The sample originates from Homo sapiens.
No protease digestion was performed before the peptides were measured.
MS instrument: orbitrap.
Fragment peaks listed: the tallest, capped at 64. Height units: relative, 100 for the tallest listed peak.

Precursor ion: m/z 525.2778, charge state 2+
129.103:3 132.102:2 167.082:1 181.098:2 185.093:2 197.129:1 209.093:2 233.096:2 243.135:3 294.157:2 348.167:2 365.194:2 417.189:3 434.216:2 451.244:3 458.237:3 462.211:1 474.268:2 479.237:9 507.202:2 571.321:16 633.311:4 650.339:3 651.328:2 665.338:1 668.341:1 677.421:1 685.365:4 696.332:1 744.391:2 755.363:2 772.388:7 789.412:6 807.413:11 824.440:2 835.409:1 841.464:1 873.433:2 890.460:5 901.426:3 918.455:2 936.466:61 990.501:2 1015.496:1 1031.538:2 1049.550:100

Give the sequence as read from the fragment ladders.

The precursor at m/z 525.2778, charge 2+, has a neutral mass of 1048.541 Da.

y ladder (C-terminus first), start = water + proton (19.018):
y1 132.102: +113.084 = L/I
y? 474.268: +342.166 = a gap that may be R + W (this step gives no order)
y? 571.321: +97.053 = P
y? 685.365: +114.044 = N
y? 841.464: +156.099 = R
From the final y ion to the full peptide (MH+): 208.08 = a gap that may be A + H (this step gives no order)

Start at 1.007 (a proton) and follow the b series from the N-terminus:
b2 209.093: +208.086 = a gap that may be A + H (this step gives no order)
b3 365.194: +156.101 = R
b4 479.237: +114.043 = N
b6 633.311: +154.074 = a gap that may be G + P (this step gives no order)
b7 789.412: +156.101 = R
b8 918.455: +129.043 = E
MH+ less water exceeds the last b ion by 113.08, corresponding to L/I

The complement of y 474.268 lies 57.02 from b 633.311: G

From these steps alone: [208.086]RNPGREL. Mass does not tell L from I, so L stands for either.

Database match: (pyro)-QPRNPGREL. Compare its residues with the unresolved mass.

The gap of 208.086 is (pyro)-QP, calculated 208.085.
The whole peptide comes to 1048.541 Da, against 1048.541 measured.

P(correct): 0.99
Peak labels: parent = 1049.550 | y5 = 571.321 | b4 = 479.237 | b7-NH3 = 772.388 | b7 = 789.412 | a8 = 890.460 | b6 = 633.311 | y6 = 685.365 | b8-NH3 = 901.426 | a4 = 451.244 | y2-H2O = 243.135 | b8 = 918.455 | b2 = 209.093 | b3 = 365.194 | a2 = 181.098 | y7-NH3 = 824.440 | y1 = 132.102 | b3-NH3 = 348.167 | y4 = 474.268 | b4-NH3 = 462.211 | y6-NH3 = 668.341 | y7 = 841.464